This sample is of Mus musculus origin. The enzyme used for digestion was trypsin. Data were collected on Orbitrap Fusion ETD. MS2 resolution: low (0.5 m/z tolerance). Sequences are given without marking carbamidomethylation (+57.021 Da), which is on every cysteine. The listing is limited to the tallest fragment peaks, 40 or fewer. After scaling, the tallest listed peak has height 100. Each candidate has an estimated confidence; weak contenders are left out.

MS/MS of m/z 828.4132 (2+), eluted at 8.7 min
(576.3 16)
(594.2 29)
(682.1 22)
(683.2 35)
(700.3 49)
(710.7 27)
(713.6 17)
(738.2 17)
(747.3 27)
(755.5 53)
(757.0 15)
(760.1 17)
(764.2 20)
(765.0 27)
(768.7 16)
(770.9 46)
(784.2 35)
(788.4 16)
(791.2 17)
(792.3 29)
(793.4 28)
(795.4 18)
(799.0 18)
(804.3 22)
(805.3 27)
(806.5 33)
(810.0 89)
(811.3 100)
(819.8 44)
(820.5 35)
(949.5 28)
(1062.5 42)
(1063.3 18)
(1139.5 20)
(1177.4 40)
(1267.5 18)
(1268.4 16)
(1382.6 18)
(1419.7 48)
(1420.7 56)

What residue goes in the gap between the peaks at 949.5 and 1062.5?
The match is leucine or isoleucine (L/I): gap 113.0, residue mass 113.1.

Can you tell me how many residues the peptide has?
14 residues in total.

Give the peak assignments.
{"755.5": "b(13)^2+", "1419.7": "y(12)", "819.8": "p-18^2+", "1062.5": "y(9)", "1177.4": "y(10)", "594.2": "b(5)", "949.5": "y(8)", "710.7": "y(12)^2+", "747.3": "b(7)-17", "764.2": "b(7)", "1063.3": "y(9) M+1", "1267.5": "b(11)", "760.1": "y(13)^2+", "1268.4": "b(11) M+1", "576.3": "b(5)-18"}

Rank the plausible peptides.
HVNKDLGNMEENKK
Confidence: 0.99

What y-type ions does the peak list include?
y8, y9, y10, y12 and y13.